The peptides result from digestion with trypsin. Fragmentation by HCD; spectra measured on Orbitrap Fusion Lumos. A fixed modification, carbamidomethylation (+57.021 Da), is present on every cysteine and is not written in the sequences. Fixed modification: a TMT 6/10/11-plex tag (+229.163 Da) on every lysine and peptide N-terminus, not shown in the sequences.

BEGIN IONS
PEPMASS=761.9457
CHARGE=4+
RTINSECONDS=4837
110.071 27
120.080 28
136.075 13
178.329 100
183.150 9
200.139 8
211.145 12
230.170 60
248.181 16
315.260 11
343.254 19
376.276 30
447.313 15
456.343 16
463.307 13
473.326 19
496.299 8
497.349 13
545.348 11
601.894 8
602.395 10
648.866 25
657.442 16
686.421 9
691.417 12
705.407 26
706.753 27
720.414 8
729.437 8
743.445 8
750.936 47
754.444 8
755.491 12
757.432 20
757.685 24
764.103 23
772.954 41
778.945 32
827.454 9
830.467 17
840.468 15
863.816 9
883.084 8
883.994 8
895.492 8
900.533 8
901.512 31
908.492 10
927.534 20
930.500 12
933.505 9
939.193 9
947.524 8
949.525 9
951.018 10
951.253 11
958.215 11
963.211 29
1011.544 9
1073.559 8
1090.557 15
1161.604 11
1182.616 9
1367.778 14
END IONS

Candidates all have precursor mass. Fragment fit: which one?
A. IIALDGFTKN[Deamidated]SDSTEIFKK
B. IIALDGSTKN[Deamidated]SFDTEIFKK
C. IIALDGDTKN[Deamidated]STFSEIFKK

Answer C: IIALDGDTKN[Deamidated]STFSEIFKK. Count the b and y ions that match: 8 for A, 9 for B and 14 for C.

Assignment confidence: almost certain
Assignments: 230.170 -> whole tag | 750.936 -> b10++ | 772.954 -> y9++ | 901.512 -> y18+++ | 376.276 -> y1 | 120.080 -> immonium F | 706.753 -> y12+++ | 757.685 -> parent-NH3++++ | 764.103 -> y14+++ | 927.534 -> b7 | 343.254 -> b1 | 830.467 -> y10++ | 456.343 -> b2 | 497.349 -> y4++ | 755.491 -> b5 | 315.260 -> a1 | 863.816 -> y17+++ | 729.437 -> y8++